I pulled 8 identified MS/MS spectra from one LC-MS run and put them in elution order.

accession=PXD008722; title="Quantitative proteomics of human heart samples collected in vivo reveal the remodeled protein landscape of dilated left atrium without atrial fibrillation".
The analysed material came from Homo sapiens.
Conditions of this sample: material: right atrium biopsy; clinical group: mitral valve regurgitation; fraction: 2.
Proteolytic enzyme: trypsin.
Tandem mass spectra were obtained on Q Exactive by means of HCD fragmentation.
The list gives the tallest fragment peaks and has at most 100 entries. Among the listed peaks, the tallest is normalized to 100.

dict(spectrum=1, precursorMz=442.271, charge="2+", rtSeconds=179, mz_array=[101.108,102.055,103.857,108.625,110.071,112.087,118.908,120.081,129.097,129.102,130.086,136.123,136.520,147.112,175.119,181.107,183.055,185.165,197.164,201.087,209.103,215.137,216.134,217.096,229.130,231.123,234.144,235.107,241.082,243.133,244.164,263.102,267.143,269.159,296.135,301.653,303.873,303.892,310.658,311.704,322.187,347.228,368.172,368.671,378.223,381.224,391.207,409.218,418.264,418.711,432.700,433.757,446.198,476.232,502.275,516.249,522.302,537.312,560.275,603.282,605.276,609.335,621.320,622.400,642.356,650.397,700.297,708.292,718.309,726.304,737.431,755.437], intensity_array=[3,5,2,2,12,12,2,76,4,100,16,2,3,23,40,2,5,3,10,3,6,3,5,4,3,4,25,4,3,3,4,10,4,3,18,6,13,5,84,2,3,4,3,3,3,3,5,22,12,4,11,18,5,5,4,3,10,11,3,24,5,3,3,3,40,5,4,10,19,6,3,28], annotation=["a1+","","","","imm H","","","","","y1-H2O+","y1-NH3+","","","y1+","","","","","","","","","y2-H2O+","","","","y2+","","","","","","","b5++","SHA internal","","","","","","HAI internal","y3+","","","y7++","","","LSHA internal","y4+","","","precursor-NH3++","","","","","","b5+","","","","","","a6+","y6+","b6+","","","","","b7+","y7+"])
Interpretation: KLSHAISK (99%)
Monoisotopic mass: 882.5287 Da; Source protein: Dystrobrevin beta (DTNB, O60941); Location: 298-305; Species: Homo sapiens; Stretches of unproven order: S3-H4

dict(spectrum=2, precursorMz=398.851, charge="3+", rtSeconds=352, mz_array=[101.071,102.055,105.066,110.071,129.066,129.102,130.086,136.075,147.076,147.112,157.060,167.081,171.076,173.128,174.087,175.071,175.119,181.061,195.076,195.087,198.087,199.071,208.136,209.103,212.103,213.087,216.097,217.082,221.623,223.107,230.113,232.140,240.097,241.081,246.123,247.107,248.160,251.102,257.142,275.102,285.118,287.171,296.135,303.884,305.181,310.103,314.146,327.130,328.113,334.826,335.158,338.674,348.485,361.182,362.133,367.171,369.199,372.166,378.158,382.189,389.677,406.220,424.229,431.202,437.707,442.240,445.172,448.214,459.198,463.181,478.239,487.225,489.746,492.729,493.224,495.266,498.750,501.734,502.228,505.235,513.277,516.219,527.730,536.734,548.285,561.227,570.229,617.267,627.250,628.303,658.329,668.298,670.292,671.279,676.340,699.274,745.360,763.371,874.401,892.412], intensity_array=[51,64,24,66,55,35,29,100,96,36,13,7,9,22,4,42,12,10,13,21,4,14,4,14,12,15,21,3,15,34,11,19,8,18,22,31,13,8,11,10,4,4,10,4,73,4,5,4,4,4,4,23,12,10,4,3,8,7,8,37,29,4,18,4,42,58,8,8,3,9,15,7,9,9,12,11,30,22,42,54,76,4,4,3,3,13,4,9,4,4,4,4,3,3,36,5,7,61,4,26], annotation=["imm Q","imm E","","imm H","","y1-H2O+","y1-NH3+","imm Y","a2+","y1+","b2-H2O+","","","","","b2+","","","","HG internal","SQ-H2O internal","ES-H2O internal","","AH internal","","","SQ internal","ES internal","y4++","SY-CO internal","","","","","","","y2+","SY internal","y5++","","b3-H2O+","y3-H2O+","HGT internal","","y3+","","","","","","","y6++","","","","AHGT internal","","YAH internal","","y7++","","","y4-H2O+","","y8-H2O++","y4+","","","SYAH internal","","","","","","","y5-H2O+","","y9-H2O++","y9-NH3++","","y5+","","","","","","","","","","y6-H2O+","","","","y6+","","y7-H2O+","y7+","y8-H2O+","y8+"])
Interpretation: SSQESYAHGTK (99%)
Monoisotopic mass: 1193.5313 Da; Source protein: Complement factor H (CFH, P08603); Location: 886-896; Species: Homo sapiens; Stretches of unproven order: none

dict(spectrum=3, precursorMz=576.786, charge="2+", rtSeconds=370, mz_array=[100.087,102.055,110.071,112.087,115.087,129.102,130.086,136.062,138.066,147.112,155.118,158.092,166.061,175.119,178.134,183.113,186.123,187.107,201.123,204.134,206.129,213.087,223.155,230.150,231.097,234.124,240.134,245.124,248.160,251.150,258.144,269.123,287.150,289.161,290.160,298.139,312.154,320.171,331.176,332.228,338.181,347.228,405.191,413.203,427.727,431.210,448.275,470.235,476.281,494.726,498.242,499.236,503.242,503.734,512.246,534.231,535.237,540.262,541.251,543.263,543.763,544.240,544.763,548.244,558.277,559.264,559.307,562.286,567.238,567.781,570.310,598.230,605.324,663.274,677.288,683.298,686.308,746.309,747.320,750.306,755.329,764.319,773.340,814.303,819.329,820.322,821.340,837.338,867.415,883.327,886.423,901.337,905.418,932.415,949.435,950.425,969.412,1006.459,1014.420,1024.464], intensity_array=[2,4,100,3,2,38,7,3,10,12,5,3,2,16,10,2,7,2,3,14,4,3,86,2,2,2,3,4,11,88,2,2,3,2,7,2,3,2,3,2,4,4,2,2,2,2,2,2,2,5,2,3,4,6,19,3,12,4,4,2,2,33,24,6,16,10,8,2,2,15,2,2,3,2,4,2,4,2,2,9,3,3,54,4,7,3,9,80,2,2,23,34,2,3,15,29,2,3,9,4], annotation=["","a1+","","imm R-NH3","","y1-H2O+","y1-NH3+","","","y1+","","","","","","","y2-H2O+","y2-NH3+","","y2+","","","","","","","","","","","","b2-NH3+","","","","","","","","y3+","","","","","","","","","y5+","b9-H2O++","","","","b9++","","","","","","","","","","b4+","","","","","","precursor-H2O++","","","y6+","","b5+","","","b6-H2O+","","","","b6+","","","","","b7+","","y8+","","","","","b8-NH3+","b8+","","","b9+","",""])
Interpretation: ERFDESGKGK (90%)
Monoisotopic mass: 1151.5571 Da; Stretches of unproven order: E1-R2, F3-D4

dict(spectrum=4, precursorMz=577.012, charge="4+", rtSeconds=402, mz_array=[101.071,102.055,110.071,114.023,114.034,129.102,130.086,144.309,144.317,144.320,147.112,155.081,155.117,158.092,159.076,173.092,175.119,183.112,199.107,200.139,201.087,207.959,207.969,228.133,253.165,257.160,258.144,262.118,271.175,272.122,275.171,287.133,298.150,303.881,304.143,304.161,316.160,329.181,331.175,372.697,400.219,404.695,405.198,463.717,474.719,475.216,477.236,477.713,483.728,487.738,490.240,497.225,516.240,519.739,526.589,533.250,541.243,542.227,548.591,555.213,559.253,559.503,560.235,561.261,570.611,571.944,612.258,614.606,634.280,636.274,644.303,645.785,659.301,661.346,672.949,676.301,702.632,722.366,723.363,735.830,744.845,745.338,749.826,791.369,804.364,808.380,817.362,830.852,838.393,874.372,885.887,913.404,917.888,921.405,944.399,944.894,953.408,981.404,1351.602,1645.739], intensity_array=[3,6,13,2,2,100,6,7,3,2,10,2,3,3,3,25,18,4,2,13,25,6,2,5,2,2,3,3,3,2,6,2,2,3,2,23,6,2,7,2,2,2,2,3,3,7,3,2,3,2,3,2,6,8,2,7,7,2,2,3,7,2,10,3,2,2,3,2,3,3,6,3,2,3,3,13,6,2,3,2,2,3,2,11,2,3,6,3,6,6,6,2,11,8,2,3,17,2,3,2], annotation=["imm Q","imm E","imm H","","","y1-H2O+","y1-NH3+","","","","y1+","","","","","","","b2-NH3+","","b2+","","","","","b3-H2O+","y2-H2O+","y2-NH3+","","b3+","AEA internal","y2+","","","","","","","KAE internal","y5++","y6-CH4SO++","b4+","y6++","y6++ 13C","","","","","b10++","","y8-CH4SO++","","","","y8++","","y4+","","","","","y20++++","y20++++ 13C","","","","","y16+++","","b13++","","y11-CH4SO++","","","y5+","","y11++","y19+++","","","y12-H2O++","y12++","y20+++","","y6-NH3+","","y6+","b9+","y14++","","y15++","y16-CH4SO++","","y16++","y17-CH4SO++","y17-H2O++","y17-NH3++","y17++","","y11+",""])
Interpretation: AKAEASSGDHPTDTEM(ox)KEEQK (99%)
Monoisotopic mass: 2304.0176 Da; Source protein: Peptidyl-prolyl cis-trans isomerase FKBP4 (FKBP4, Q02790); Location: 425-445; Species: Homo sapiens; Stretches of unproven order: G8-D9, P11-D13, T14-E15

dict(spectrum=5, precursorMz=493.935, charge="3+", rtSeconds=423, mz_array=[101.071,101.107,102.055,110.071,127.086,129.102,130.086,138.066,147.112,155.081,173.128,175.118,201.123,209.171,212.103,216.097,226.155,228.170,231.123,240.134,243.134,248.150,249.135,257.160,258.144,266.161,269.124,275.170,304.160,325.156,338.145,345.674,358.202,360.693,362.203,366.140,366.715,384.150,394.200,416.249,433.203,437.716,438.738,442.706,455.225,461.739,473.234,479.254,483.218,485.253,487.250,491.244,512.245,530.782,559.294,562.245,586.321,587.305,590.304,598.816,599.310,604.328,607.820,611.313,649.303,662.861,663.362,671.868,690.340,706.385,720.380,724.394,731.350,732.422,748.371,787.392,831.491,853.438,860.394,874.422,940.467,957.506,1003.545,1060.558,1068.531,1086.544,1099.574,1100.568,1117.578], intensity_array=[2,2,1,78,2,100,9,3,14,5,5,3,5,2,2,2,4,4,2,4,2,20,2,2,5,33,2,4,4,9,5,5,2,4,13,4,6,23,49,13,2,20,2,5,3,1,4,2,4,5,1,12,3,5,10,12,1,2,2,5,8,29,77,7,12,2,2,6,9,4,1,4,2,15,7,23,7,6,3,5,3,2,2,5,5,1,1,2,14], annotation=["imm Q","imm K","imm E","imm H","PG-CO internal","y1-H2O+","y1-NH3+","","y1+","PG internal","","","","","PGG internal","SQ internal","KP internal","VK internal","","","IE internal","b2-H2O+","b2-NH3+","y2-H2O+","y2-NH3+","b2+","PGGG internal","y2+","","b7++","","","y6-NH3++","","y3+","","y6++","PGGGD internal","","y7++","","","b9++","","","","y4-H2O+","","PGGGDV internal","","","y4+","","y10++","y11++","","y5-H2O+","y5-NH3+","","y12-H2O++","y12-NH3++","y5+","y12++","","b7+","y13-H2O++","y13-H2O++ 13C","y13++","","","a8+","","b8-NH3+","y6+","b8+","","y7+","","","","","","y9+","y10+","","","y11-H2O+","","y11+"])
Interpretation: HKPGGGDVKIESQK (99%)
Monoisotopic mass: 1478.7841 Da; Source protein: Microtubule-associated protein 4 (MAP4, P27816); Location: 1047-1060; Species: Homo sapiens; Stretches of unproven order: G6-D7

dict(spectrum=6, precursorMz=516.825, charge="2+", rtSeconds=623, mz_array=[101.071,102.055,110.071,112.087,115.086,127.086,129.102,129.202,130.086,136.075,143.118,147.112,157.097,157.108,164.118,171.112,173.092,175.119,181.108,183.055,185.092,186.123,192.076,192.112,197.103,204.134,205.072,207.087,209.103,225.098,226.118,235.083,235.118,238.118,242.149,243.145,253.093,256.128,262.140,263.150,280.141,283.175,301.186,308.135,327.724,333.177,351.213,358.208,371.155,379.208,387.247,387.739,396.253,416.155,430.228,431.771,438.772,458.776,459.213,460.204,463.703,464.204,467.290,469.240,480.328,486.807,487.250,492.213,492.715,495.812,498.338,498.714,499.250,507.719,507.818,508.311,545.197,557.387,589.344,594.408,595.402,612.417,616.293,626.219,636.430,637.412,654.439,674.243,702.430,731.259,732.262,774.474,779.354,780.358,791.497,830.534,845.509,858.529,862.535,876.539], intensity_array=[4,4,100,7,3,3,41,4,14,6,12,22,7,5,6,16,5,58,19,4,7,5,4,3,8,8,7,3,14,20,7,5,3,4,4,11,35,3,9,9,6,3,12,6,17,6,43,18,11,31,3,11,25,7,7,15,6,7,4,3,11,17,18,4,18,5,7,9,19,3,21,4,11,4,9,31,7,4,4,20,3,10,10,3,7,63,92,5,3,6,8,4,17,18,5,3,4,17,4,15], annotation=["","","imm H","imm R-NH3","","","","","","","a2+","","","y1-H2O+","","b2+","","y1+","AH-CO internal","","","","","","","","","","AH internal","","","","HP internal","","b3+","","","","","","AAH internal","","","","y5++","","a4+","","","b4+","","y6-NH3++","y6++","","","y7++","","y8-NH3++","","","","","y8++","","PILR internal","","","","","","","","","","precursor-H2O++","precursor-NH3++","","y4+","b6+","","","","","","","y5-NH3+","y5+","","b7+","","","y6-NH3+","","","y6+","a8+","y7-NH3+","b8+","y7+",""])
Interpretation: VAAHPILRR (99%)
Monoisotopic mass: 1031.6352 Da; Source protein: Sorting nexin-6 (SNX6, Q9UNH7); Location: 151-159; Species: Homo sapiens; Stretches of unproven order: none

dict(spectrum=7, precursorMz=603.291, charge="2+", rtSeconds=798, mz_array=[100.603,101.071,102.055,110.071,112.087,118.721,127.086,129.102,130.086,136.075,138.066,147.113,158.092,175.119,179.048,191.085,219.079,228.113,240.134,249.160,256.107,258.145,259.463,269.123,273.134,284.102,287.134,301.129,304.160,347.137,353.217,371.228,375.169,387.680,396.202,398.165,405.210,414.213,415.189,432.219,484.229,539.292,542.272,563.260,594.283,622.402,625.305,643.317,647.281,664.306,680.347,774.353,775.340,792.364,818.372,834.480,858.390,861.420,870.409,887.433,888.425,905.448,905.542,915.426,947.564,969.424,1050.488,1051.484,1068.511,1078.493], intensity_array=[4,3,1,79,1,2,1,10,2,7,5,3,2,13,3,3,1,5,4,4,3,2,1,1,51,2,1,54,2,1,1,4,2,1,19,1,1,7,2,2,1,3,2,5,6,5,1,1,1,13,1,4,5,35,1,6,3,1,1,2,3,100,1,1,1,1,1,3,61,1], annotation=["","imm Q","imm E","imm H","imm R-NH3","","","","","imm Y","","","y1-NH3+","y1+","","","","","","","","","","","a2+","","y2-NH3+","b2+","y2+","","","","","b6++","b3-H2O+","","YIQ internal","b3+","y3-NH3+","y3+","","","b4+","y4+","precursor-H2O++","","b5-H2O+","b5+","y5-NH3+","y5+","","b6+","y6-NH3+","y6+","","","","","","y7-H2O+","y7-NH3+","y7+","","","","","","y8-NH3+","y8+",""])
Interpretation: HYIQTMQER (99%)
Monoisotopic mass: 1204.5659 Da; Source protein: Rho guanine nucleotide exchange factor 12 (ARHGEF12, Q9NZN5); Location: 463-471; Species: Homo sapiens; Stretches of unproven order: none

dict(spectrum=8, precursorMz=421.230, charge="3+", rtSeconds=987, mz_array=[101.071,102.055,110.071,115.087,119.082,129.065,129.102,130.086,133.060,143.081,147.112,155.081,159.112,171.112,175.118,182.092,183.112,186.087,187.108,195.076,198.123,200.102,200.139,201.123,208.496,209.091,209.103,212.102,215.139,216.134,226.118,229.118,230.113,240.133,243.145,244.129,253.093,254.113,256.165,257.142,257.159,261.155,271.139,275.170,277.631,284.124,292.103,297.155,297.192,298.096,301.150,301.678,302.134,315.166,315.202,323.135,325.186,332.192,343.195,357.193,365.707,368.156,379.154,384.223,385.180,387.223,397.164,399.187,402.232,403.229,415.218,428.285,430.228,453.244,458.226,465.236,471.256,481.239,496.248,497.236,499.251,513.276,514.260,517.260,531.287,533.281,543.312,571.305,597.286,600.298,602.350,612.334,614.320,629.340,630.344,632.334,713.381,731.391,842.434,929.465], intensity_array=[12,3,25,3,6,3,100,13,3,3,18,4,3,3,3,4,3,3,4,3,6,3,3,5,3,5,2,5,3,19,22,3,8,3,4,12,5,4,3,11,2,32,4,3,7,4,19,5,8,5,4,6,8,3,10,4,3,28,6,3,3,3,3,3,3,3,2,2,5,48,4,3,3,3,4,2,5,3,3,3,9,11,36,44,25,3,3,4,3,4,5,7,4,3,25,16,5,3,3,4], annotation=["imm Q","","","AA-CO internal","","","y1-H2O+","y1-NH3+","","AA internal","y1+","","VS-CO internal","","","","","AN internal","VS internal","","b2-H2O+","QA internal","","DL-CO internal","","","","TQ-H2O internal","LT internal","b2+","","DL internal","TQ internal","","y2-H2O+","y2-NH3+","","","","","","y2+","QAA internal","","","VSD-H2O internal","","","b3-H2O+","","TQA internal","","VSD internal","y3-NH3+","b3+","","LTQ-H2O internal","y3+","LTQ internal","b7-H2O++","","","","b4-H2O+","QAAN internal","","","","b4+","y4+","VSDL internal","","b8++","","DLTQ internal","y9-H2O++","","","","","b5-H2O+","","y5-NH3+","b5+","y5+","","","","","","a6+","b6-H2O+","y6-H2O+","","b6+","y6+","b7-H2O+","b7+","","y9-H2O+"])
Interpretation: SKVSDLTQAANK (99%)
Monoisotopic mass: 1260.6674 Da; Source protein: Desmin (DES, P17661); Location: 298-309; Species: Homo sapiens; Stretches of unproven order: S1-K2